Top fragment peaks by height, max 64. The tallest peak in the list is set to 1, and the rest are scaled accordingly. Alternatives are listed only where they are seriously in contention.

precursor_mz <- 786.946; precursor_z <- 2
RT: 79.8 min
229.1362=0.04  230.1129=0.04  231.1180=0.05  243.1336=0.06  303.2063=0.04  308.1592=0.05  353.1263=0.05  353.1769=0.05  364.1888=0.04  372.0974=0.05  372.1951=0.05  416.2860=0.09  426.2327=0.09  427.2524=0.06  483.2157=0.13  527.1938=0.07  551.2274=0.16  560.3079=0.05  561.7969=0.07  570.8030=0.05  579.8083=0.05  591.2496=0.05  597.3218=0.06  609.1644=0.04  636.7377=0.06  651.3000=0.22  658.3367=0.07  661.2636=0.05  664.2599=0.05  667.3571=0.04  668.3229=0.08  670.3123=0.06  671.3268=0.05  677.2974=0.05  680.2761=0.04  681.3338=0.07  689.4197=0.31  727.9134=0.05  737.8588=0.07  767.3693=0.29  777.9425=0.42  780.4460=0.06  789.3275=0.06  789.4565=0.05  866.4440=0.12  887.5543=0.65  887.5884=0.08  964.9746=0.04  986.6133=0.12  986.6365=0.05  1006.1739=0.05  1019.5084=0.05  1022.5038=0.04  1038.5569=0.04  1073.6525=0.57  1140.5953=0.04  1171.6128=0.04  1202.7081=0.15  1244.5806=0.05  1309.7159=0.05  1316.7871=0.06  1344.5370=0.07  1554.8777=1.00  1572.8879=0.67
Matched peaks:
  230.1129 a(2)
  303.2063 y(3)
  353.1769 b(3)-18
  416.2860 y(4)
  483.2157 b(4)-17
  668.3229 b(6)-18
  689.4197 y(7)
  777.9425 p-18^2+
  887.5543 y(9)
  986.6133 y(10)
  1073.6525 y(11)
  1202.7081 y(12)
  1309.7159 b(13)-18
  1572.8879 p
Candidates:
1. QELESVVVTTALGVK (99%)
PTMs: none
Theoretical neutral mass: 1571.8770 Da
Share of listed intensity explained: 44%
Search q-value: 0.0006
Protein match: SusC-like TonB-dependent receptor (Fjoh_0403, A5FMY7)
Protein positions: 99-113
Organism: Flavobacterium johnsoniae
Termini: one end was not made by the enzyme
Order not fixed by the main ion series: Q1-L3, T9-A11, G13-K15

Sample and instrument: The specimen is from Flavobacterium johnsoniae. Conditions of this sample: medium: CYE medium. The proteins were cleaved with trypsin. The measurements were made on timsTOF Pro.